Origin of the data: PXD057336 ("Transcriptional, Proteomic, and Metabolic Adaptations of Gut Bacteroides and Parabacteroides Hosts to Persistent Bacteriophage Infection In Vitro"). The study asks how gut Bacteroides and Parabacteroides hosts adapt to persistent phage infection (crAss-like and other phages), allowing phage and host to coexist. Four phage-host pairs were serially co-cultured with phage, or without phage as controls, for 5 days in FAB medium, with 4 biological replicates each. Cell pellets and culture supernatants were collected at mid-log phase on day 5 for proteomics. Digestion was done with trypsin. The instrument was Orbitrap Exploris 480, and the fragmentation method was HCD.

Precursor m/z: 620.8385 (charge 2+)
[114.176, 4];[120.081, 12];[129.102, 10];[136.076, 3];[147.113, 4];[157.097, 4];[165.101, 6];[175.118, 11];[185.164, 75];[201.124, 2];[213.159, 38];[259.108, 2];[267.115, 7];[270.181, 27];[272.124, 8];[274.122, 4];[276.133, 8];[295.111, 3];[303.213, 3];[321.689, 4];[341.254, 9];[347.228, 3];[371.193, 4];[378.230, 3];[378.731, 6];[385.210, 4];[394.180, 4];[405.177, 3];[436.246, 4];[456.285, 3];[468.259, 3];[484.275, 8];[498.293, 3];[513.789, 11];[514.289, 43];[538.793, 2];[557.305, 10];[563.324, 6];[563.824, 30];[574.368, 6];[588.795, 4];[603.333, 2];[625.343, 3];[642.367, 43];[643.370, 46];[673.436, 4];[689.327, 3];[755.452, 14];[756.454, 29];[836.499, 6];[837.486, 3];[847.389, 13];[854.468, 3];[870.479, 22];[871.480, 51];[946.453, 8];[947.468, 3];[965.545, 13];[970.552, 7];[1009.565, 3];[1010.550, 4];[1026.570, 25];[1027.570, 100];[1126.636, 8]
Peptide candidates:
- FQEYVTGLRK (high, 90%)
Formula: C57H89N15O16; Precursor error: +1.0 ppm; Intensity explained: 9%; Backbone bonds with an ion: 6 of 9; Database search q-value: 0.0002; Precursor neutral mass: 1239.662 Da; Residues the ladder does not order: F1-Q2, T6-L8
Assigned peaks: 147.11 is y1, 303.21 is y2, 574.37 is y5, 673.44 is y6, 836.50 is y7, 965.55 is y8, 276.13 is b2, 405.18 is b3, 129.10 is y1-H2O, 538.79 is y9-NH3(2+), 259.11 is b2-NH3, 120.08 is imm. F, 136.08 is imm. Y
Probably mixed in: IVGVDLPQNKR, charge 2, m/z 619.86; its peaks: 175.12 is y1, 213.16 is b2, 270.18 is b3, 484.28 is b5, 642.37 is y5, 755.45 is y6, 870.48 is y7, 1026.57 is y9